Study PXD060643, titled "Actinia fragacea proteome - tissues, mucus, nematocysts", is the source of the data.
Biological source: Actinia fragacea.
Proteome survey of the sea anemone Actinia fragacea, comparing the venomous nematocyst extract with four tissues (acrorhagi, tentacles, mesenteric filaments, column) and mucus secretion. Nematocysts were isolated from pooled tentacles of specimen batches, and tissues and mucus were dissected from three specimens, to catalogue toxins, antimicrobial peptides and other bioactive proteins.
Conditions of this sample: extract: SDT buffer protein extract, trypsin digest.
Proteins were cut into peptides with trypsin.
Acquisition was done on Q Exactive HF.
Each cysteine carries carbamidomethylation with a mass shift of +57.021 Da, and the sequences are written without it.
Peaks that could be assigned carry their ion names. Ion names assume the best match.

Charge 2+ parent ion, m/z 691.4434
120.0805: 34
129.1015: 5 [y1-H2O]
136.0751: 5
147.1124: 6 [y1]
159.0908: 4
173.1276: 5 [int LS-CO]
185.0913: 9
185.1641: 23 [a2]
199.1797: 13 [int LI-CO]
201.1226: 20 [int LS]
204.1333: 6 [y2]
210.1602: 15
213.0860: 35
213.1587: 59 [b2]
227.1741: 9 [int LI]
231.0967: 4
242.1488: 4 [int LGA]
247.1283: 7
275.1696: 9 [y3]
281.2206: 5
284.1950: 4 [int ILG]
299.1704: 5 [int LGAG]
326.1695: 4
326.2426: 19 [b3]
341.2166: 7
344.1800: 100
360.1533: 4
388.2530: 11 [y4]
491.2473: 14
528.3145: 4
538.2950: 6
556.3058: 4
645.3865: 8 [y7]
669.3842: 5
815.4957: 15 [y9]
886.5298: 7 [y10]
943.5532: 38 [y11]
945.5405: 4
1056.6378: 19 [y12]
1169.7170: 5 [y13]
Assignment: VLILGAGLSGIIAGK
Match probability: 99%
Formula: C64H116N16O17
Theoretical neutral mass: 1380.8704 Da
Matched intensity: 52%
Bond coverage: 10 of 14
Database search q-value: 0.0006
Neutral mass: 1380.872 Da
Order not shown by the fragments: V1-L2, G7-L8, S9-I11